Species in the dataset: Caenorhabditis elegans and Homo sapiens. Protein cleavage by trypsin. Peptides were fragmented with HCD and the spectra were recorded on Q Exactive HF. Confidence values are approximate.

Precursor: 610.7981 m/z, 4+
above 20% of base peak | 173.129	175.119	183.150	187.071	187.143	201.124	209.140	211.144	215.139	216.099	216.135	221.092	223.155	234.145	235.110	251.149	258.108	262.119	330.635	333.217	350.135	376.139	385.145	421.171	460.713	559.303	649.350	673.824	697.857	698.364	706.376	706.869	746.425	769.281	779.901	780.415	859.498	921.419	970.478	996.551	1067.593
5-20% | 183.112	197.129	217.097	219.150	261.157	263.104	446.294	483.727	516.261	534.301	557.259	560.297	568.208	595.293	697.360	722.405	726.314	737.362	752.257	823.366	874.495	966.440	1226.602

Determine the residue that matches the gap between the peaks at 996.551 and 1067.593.
With a residue mass of 71.037, alanine (A) matches the gap of 71.042.

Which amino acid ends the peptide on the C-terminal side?
Lysine (K).

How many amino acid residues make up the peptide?
It contains 21 residues.

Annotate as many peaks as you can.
{"215.139": "y4-NH3++", "216.135": "y2-H2O", "221.092": "b2", "234.145": "y2", "258.108": "int GEA", "333.217": "y3", "350.135": "b3", "421.171": "b4", "446.294": "y4", "534.301": "y9++", "568.208": "b5", "649.350": "y11++", "697.360": "y12-H2O++", "697.857": "y12-NH3++", "698.364": "y12-NH3++ iso1", "706.376": "y12++", "746.425": "y6", "752.257": "b7-NH3", "769.281": "b7", "779.901": "y13++", "859.498": "y7", "996.551": "y8", "1067.593": "y9"}

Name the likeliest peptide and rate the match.
YGEAM(+15.99)NSLFNTEAHLHYIVSK [99%]